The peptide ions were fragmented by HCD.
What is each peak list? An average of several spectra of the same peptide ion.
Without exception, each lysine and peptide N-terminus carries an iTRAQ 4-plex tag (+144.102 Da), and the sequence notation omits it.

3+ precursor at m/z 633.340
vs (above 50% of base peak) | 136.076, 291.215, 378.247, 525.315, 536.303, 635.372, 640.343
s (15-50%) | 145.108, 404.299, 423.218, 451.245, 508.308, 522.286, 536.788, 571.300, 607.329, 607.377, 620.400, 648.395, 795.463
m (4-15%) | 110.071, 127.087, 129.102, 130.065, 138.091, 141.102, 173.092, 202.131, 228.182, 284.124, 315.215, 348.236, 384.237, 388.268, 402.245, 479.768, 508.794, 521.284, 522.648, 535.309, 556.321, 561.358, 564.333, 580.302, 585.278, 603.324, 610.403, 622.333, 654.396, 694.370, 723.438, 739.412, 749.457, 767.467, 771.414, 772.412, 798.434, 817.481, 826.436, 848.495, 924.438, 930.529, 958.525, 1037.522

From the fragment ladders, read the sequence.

Charge 3+ and m/z 633.340 put the neutral mass of the precursor at 1896.998 Da.

y series, read from the C-terminus, beginning at water plus a proton (19.018):
y1 291.215: +272.197 = K(+144.10)
y2 378.247: +87.032 = S
y3 525.315: +147.068 = F
y4 640.343: +115.028 = D
y5 739.412: +99.069 = V
y6 826.436: +87.024 = S
From the last y ion to the intact peptide (MH+): 1071.57 = residues left unassigned

b series (read from the N-terminus; start 1.007, a proton):
b? 535.309: +534.302 = residues left unassigned
b? 648.395: +113.086 = L/I
b? 795.463: +147.068 = F
b? 958.525: +163.062 = Y

Given the precursor mass, the b ion at 958.525 and the y ion at 826.436 break bonds that are 114.05 apart: N

Together the steps give (534.302 Da)LFYNSVDFSK, with each open stretch written as its mass. I and L are not distinguished.

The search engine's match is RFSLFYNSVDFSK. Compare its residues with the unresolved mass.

[iTRAQ4plex]-RFS weighs 534.304, for the gap of 534.302.
Total: 1896.998 Da calculated, 1896.998 Da from the precursor.

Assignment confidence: 99%
Peak annotations:
* 291.215 = y1+
* 378.247 = y2+
* 525.315 = y3+
* 640.343 = y4+
* 739.412 = y5+
* 826.436 = y6+
* 535.309 = b3+
* 648.395 = b4+
* 795.463 = b5+
* 958.525 = b6+
* 479.768 = b6++
* 536.788 = b7++
* 580.302 = b8++
* 622.333 = y4-H2O+
* 571.300 = b8-H2O++
* 620.400 = a4+
* 767.467 = a5+
* 930.529 = a6+
* 136.076 = imm(Y)
* 145.108 = cleaved tag